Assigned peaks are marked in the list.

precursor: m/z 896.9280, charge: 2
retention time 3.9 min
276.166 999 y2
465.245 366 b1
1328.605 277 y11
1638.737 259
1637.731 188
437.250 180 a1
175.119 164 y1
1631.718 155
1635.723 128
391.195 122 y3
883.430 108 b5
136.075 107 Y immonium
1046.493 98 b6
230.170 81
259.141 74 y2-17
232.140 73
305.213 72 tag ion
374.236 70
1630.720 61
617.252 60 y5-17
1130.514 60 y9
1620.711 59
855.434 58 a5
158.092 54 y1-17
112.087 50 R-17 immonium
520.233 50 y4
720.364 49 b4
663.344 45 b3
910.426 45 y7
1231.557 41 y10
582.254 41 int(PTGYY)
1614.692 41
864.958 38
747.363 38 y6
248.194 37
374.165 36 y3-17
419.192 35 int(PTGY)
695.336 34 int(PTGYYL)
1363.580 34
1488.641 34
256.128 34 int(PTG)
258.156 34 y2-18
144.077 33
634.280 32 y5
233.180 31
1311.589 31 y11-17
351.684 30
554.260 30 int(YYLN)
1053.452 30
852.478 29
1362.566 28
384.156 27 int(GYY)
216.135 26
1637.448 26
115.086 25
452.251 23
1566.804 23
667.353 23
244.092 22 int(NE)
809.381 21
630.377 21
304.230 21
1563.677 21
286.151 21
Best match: (tmtpro)-C(cam)PTGYYLNEDTR - secure, 99%
Modified residues: a TMTpro tag on the N-terminus and carbamidomethylation on C1
Formula: C71[13C]7H118N18[15N]2O26S
Error: -0.4 ppm
Cleavages seen: 11 of 11
Residues the ladder does not order: none

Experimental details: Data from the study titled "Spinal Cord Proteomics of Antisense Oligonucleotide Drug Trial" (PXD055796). The sample under study is from Homo sapiens. The sample: run type: fraction series; material: spinal cord tissue; extract: high-pH reversed-phase peptide fraction; fraction: 57. The peptides come from proteins digested with trypsin. Instrument = Orbitrap Astral; fragmentation = HCD.